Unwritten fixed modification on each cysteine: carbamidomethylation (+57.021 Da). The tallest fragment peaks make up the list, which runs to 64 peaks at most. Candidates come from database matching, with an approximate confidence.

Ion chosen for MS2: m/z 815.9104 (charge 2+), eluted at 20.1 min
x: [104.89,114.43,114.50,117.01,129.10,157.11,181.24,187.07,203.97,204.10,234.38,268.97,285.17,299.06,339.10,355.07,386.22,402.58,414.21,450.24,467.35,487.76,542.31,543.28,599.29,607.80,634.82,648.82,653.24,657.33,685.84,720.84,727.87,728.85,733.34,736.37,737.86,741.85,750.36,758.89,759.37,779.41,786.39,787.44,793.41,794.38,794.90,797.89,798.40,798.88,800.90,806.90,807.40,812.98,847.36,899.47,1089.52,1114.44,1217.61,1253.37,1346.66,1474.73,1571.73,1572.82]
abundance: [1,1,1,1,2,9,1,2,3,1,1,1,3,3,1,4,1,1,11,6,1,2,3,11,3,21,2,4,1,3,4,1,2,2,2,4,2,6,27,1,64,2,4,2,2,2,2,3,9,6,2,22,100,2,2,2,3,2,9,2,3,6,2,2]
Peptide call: RQEKGGSRGEEVGEL, firm
Modified residues: none; Molecular formula: C65H111N23O26; Mass error: -0.5 ppm; Matched intensity: 60%; Backbone bonds with an ion: 10 of 14; Neutral mass: 1629.806 Da
What each peak is: 1089.52: y11; 1217.61: y12; 1346.66: y13; 737.86: y14++; 285.17: b2; 414.21: b3; 542.31: b4; 450.24: b8++; 543.28: b10++; 607.80: b11++; 657.33: b12++; 685.84: b13++; 750.36: b14++; 728.85: y14-H2O++; 599.29: b11-NH3++; 648.82: b12-NH3++; 741.85: b14-NH3++; 386.22: a3; 806.90: prec-H2O++; 807.40: prec-NH3++; 187.07: int. GE

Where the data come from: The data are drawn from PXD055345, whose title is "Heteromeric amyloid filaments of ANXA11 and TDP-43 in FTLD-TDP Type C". Source organism: Homo sapiens. Conditions of this sample: material: prefrontal cortex, sarkosyl-insoluble filament extract; clinical group: FTLD-TDP type C; extract: sarkosyl-insoluble, chymotrypsin digest; fraction: 2. The proteins underwent chymotrypsin digestion. Spectra from Q Exactive Plus, fragmentation method HCD.